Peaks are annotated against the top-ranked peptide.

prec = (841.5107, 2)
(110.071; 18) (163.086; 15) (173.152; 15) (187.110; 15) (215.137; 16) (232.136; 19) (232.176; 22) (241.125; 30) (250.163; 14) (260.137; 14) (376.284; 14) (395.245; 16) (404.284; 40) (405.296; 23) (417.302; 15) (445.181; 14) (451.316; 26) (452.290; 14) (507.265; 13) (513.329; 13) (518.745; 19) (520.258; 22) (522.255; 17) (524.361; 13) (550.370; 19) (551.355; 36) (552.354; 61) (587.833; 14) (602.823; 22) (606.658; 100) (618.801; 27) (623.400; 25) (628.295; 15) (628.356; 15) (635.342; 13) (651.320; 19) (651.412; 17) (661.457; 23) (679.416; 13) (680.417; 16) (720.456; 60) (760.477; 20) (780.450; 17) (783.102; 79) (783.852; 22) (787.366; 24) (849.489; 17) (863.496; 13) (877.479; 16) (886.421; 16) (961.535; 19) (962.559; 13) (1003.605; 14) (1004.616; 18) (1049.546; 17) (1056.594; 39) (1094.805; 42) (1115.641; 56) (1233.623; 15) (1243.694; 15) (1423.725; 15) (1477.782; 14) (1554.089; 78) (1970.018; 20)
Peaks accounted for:
* 451.32 = y1 +K(+304.21)
* 623.40 = y3 +AT
* 720.46 = y4 +P
* 1003.61 = y7 +PSV
* 404.28 = b1 +(+304.21)-V
* 551.36 = b2 +F
* 679.42 = b3 +Q
* 863.50 = b5 +PS
* 962.56 = b6 +V
* 376.28 = a1
* 651.41 = a3
Assignment: (+304.21)-VFQPSVPATK(+304.21) [confident, 99%]
Precursor error: +0.5 ppm | Bond coverage: 7 of 9 | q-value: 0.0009 | Protein: RalBP1-associated Eps domain-containing protein 2 (REPS2, Q8NFH8) | Protein positions: 499-508 | Measured neutral mass: 1681.007 Da | Stretches of unproven order: P4-S5, A8-T9

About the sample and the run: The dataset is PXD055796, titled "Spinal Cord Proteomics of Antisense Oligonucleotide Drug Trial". Species: Homo sapiens. The enzyme used for digestion was trypsin. Fragmentation: HCD; instrument: Orbitrap Astral.